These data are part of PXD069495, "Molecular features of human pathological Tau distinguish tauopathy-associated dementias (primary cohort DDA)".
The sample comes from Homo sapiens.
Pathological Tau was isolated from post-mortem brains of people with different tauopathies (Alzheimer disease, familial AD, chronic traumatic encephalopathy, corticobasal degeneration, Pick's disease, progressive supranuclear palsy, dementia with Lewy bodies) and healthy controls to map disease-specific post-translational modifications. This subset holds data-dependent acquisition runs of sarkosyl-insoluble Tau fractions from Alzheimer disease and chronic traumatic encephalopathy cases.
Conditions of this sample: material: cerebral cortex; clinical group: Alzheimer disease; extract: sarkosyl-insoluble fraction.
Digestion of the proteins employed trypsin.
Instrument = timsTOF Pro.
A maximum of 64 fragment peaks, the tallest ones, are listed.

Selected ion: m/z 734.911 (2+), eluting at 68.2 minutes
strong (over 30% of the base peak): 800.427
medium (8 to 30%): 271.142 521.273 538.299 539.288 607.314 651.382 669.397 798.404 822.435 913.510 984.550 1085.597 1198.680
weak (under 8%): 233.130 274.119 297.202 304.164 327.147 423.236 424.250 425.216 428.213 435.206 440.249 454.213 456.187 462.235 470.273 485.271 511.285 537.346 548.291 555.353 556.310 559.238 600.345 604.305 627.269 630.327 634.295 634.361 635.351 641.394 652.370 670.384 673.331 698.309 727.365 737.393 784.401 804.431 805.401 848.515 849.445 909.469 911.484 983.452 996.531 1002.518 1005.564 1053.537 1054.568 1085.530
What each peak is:
604.31: y6
800.43: y8
913.51: y9
984.55: y10
1085.60: y11
1198.68: y12
271.14: b3
485.27: b5
556.31: b6
669.40: b7
538.30: b6-H2O
539.29: b6-NH3
651.38: b7-H2O
652.37: b7-NH3
Sequence: NGVLTALPVSVADGR
Confidence in the match: 90%
Next best: none close
Modifications: none | Elemental formula: C63H109N19O21 | Calculated monoisotopic mass: 1467.8045 Da | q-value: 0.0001 | Protein match: IgGFc-binding protein (FCGBP, Q9Y6R7) | Species: Homo sapiens | Observed mass: 1467.807 Da